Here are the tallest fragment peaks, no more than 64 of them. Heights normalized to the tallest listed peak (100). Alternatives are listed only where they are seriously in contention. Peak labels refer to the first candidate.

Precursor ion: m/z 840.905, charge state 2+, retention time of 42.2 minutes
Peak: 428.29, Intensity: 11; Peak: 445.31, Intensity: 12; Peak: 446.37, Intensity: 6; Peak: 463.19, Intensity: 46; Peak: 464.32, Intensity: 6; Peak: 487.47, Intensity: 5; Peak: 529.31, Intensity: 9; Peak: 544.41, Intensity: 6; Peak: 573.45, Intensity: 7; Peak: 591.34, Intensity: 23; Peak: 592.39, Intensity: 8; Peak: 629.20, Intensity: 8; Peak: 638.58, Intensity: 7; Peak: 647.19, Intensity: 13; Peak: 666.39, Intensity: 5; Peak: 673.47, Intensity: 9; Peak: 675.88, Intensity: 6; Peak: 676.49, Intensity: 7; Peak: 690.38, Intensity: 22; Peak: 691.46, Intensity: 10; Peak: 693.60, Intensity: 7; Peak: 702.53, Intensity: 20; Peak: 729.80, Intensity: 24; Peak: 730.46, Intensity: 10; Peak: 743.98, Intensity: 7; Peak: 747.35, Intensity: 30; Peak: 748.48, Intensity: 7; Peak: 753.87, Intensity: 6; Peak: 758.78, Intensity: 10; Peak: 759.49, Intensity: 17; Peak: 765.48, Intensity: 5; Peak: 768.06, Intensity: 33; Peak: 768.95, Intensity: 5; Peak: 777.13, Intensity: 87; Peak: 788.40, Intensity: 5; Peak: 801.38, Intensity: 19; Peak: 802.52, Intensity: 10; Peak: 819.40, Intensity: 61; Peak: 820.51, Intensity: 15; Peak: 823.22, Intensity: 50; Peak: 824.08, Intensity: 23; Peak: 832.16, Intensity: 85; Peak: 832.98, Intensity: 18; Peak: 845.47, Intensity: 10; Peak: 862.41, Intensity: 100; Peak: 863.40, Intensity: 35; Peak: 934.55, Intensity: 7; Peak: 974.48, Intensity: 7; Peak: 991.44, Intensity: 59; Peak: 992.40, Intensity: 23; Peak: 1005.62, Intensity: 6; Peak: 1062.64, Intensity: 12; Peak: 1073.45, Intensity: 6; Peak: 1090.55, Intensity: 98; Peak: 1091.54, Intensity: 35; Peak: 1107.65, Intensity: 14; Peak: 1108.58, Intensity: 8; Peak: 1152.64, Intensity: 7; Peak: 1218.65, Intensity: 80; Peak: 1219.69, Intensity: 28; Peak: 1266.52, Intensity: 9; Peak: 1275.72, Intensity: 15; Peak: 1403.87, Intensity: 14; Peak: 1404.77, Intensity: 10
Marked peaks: 463.19 (y(4)); 591.34 (y(5)); 690.38 (y(6)); 819.40 (y(7)); 934.55 (y(8)); 1005.62 (y(9)); 1152.64 (y(10)); 1266.52 (y(11)); 529.31 (b(4)); 676.49 (b(5)); 747.35 (b(6)); 862.41 (b(7)); 991.44 (b(8)); 1090.55 (b(9)); 1218.65 (b(10)); 1275.72 (b(11)); 702.53 (b(12)++); 768.06 (b(13)++); 445.31 (y(4)-H2O); 573.45 (y(5)-H2O); 673.47 (y(6)-NH3); 801.38 (y(7)-H2O); 753.87 (y(13)-H2O++); 730.46 (b(6)-NH3); 974.48 (b(8)-NH3); 1073.45 (b(9)-NH3); 832.16 (parent-H2O++); 464.32 (y(4) M+1); 592.39 (y(5) M+1); 691.46 (y(6) M+1); 748.48 (b(6) M+1); 802.52 (y(7)-H2O M+1); 820.51 (y(7) M+1); 863.40 (b(7) M+1); 992.40 (b(8) M+1); 1091.54 (b(9) M+1); 1219.69 (b(10) M+1)
Assignment: REENFADEVKGQMK (prob. 99%)
Calculated mass: 1679.7937 Da | Explained intensity: 71% | Bonds covered: 11 of 13 | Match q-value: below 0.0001 | From protein: Elongation factor Ts (tsf, A6QGF7) | Protein positions: 280-293 | Protein's organism: Staphylococcus aureus | Precursor neutral mass: 1679.795 Da | Order not fixed by the main ion series: R1-E3

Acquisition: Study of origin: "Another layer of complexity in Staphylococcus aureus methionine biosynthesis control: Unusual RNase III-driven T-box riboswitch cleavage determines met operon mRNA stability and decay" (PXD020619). The sample analysed here came from Staphylococcus aureus subsp. aureus str. Newman. Recorded for this sample: strain: Newman; material: cells; medium: chemically defined medium without methionine; treatment: methionine addition after methionine deprivation; dose: 10 mM methionine; time: 240 min after methionine addition; method: Orbitrap Elite, label-free. Digestion was done with trypsin. Frag. method: CID. The fragment scans are low resolution (about ±0.5 m/z).